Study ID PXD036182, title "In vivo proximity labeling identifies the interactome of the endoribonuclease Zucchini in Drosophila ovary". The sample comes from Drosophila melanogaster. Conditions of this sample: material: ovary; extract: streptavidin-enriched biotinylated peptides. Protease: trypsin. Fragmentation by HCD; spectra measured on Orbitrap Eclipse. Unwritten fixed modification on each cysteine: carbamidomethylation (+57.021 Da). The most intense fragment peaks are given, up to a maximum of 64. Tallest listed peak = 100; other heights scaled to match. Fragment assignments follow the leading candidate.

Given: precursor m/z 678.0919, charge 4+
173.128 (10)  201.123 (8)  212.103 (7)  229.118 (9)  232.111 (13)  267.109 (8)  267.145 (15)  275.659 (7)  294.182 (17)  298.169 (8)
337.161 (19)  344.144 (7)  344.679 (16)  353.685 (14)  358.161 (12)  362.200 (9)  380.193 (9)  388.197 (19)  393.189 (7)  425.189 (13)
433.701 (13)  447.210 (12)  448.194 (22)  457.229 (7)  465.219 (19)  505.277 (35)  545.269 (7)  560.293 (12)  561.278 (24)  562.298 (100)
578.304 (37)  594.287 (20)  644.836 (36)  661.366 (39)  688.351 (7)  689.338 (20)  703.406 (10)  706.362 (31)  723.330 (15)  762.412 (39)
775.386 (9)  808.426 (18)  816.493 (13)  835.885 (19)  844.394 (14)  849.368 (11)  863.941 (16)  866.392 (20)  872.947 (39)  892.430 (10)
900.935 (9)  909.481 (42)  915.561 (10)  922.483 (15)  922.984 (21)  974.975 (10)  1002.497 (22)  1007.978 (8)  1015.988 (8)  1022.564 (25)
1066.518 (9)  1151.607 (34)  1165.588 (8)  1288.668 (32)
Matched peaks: y2 +FK (294.18), y4 +PN (505.28), y5 +G (562.30), y6 +V (661.37), y7 +T (762.41), y8 +F (909.48), y9 +I (1022.56), y10 +E (1151.61), y11 +H (1288.67), y11++ (644.84), y14++ +DLV (808.43), y15++ +E (872.95), y16++ +V (922.48), y17++ +C (1002.50), y18++ +Q (1066.52), b3 +QAH (337.16), b4 +Q (465.22), b5 +I (578.30), b6 +Q (706.36), b6++ (353.69), b7 +C (866.39), b7++ (433.70), b14++ (844.39), b15++ +I (900.94), y5-NH3 (545.27), y15-H2O++ (863.94), b4-H2O (447.21), b4-NH3 (448.19), b5-H2O (560.29), b5-NH3 (561.28), b6-H2O (688.35), b6-NH3 (689.34), b6-H2O++ (344.68), b7-NH3 (849.37), b7-NH3++ (425.19), b14-NH3++ (835.89), b15-NH3++ (892.43), b17-H2O++ (1015.99), int. TV-CO (173.13), int. TV (201.12), int. PN (212.10), int. VE (229.12), int. HE (267.11), int. VED (344.14), int. EDL (358.16), int. HEI (380.19), int. VEDL (457.23), y16++ isotope (922.98)
Candidate: QAHQIQCVEDLVHEIFTVGPNFK (0.99)
Mods: only the fixed ones
Chemical formula: C121H185N33O36S
Theoretical neutral mass: 2708.3381 Da
Precursor mass error: +0.2 ppm
Cleavages seen: 16 of 22
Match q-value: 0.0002
Protein: Large ribosomal subunit protein uL30 (RpL7, P32100)
Location: 184-206
Species: Drosophila melanogaster
Measured neutral mass: 2708.338 Da
Residues the ladder does not order: Q1-H3, D10-V12, P20-N21, F22-K23